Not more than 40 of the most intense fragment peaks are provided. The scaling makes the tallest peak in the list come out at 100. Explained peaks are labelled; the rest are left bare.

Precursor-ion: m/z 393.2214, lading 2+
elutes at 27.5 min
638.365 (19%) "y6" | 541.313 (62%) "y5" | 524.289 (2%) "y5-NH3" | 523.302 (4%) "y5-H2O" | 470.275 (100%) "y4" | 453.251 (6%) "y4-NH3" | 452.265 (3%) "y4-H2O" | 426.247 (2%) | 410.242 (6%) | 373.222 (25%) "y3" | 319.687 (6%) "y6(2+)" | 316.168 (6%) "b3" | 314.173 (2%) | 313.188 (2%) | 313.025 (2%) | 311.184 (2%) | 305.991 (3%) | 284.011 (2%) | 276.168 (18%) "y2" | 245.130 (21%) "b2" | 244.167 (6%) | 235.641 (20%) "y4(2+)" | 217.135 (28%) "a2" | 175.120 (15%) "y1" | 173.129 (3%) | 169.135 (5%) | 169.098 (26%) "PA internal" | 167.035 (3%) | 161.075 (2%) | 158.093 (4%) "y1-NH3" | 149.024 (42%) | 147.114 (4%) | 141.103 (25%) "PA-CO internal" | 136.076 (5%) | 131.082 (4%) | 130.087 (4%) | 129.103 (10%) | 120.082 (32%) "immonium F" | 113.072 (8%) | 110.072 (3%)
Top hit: FPAPPTR
Estimated confidence: 0.99
Calculated monoisotopic mass: 784.4232 Da
Mass error: +6.5 ppm
Explained intensity: 78%
Protein match: Popeye domain-containing protein 2 (POPDC2, Q9HBU9)
Protein positions: 319-325
Organism: Homo sapiens
Observed mass: 784.428 Da

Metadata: The sample was prepared from Homo sapiens. MS/MS fragmentation: HCD.